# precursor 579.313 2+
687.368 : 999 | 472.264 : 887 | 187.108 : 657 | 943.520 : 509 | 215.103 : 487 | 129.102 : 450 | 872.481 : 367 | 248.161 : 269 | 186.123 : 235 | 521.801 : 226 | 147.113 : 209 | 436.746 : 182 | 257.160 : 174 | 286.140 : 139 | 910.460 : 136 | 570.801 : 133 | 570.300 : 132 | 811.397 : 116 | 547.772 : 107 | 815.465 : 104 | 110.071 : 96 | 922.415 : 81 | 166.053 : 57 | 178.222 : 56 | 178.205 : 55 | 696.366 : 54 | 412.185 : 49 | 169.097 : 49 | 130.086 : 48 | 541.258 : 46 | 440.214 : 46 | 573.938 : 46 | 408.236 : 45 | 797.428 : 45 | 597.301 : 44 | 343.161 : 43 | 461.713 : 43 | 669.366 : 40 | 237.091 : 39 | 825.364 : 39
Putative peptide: DVAGKPNEVTK
Conf.: 99%
Modifications: none
Elemental formula: C49H84N14O18
Calculated mass: 1156.6088 Da
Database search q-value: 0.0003
Marked peaks: 129.10 [y1-H2O], 130.09 [y1-NH3], 147.11 [y1], 186.12 [int(GK)], 187.11 [a2], 215.10 [b2], 248.16 [y2], 257.16 [int(AGK)], 286.14 [b3], 343.16 [b4], 408.24 [y7^2], 436.75 [y8^2], 440.21 [int(PNEV)], 472.26 [y9^2], 521.80 [y10^2], 541.26 [int(PNEVT)], 570.80 [prec-NH3^2], 687.37 [y6], 811.40 [b8], 815.47 [y7], 872.48 [y8], 910.46 [b9], 943.52 [y9]

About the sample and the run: Sample conditions: run type: standard; material: synthetic tryptic peptide pool. How were the spectra acquired? On Orbitrap Fusion ETD, using HCD. The sample consists of synthetic peptides.